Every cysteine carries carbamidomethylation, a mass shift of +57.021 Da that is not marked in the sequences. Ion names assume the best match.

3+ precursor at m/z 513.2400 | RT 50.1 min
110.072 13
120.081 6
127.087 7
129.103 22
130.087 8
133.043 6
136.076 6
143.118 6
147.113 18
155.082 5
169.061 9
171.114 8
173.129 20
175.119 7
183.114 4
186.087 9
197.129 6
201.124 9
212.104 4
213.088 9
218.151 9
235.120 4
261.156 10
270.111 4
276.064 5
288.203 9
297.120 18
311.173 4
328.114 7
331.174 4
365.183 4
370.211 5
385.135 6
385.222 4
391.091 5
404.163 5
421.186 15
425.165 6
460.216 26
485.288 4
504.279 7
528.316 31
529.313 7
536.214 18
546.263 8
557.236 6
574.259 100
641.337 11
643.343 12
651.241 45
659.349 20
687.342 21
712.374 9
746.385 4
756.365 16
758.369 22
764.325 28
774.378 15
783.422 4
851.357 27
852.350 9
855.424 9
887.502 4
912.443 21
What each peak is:
* 147.11 = y1
* 261.16 = y2
* 421.19 = y3
* 536.21 = y4
* 651.24 = y5
* 764.33 = y6
* 851.36 = y7
* 331.17 = b3
* 460.22 = b4
* 574.26 = b5
* 687.34 = b6
* 774.38 = b7
* 129.10 = y1-H2O
* 130.09 = y1-NH3
* 404.16 = y3-NH3
* 557.24 = b5-NH3
* 756.37 = b7-H2O
* 546.26 = a5
* 659.35 = a6
* 746.39 = a7
* 173.13 = internal LS-CO
* 183.11 = internal LS-H2O
* 201.12 = internal LS
* 276.06 = internal DC
* 391.09 = internal DDC
* 133.04 = Imm-C(cam)
Possible sequences:
  RSSENLSLDDCNK	high
Mods: only the fixed ones
Monoisotopic mass: 1536.6838 Da
Intensity explained: 59%
Stretches of unproven order: R1-S3
Looks chimeric with: LGPDDPNVAK [z=2] - b2 171.11, y2 218.15, y5 528.32, y6 643.34, y7 758.37, y8 855.42, y9 912.44

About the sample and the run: The sample was taken from Homo sapiens. Conditions of this sample: strain: HEK293T; material: cells; method: Q Exactive, data-dependent MS/MS. The protease used was trypsin. Acquired with HCD fragmentation.